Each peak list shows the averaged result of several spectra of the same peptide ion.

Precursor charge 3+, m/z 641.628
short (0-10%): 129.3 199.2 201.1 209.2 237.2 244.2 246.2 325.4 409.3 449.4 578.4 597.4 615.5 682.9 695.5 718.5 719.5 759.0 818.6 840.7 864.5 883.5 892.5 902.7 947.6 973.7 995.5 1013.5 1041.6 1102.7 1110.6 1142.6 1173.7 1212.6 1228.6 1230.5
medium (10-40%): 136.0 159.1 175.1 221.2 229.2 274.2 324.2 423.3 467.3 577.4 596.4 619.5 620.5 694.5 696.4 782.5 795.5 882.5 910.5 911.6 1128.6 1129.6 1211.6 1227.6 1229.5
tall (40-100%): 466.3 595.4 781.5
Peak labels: 175.1: y1 +R, 246.2: y2 +A, 409.3: y3 +Y, 466.3: y4 +G, 595.4: y5 +E, 694.5: y6 +V, 781.5: y7 +S, 910.5: y8 +E, 1041.6: y9 +M, 1128.6: y10 +S, 1227.6: y11 +V, 682.9: y12^2 +H, 274.2: b3 +TGD, 696.4: b6 +VWH, 795.5: b7 +V, 882.5: b8 +S, 1013.5: b9 +M, 1142.6: b10 +E, 1229.5: b11 +S, 615.5: b11^2, 229.2: y2-17, 577.4: y5-18, 892.5: y8-18, 1110.6: y10-18, 902.7: y16-18^2, 864.5: b8-18, 995.5: b9-18, 1211.6: b11-18, 136.0: immonium Y, 467.3: y4 iso1, 596.4: y5 iso1, 695.5: y6 iso1, 782.5: y7 iso1, 883.5: b8 iso1, 1129.6: y10 iso1, 1212.6: b11-18 iso1, 1228.6: y11 iso1, 1230.5: b11 iso1
Candidate: TGDVWHVSMESVEGYAR, probability 0.99
Modified residues: none | Molecular formula: C83H123N23O28S | Calculated monoisotopic mass: 1921.8629 Da | Explained intensity: 73% | Cleavages seen: 13 of 16 | Order not shown by the fragments: T1-D3, V4-W5

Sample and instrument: Species of origin: Zea mays. MS/MS fragmentation: HCD. MS2 resolution: low (0.5 m/z tolerance).